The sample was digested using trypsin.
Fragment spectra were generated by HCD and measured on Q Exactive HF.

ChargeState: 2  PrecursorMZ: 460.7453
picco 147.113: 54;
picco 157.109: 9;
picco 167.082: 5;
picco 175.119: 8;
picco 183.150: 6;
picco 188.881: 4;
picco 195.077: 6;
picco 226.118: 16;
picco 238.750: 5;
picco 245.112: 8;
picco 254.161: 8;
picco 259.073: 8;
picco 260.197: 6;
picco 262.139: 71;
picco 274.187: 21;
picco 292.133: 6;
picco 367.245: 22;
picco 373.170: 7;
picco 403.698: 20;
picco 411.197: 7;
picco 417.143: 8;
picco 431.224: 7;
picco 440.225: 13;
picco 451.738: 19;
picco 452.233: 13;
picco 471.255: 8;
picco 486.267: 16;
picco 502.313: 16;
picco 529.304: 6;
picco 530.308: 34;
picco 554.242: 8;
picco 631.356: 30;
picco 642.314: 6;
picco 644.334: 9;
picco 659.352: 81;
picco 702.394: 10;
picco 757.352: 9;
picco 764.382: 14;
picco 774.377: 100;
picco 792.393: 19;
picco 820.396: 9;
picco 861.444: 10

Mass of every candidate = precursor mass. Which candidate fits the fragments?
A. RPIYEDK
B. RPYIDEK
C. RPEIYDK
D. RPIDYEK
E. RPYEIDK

A (RPIYEDK). Series b and y, matched ions: 9 for A, 5 for B, 6 for C, 6 for D and 6 for E.

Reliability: very high
Fragment annotation: y1 147.113 | y2-17 245.112 | b2 254.161 | y2 262.139 | b3 367.245 | y3-18 373.170 | precursor-18^2 451.738 | precursor-17^2 452.233 | a4 502.313 | b4 530.308 | y4 554.242 | a5 631.356 | b5 659.352 | b6-17 757.352 | y6 764.382 | b6 774.377